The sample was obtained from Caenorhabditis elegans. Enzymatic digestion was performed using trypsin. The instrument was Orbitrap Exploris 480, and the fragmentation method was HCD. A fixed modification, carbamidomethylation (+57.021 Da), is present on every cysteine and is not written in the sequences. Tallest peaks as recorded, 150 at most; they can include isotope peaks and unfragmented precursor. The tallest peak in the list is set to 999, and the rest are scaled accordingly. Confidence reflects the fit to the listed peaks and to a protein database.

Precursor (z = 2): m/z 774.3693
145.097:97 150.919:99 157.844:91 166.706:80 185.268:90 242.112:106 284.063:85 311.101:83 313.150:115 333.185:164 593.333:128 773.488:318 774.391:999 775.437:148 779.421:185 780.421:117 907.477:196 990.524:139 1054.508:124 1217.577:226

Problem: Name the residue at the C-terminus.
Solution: R, arginine.

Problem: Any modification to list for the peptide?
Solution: Yes - oxidation on M6.

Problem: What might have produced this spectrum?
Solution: ATSAYM(ox)QWFLASR
ID confidence: 99%
Alternative assignments: none

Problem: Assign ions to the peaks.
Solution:
a2 145.097
b3-H2O 242.112
b4-H2O 313.150
y3 333.185
y5 593.333
y6 779.421
y6 isotope 780.421
y7 907.477
y8 1054.508
y9 1217.577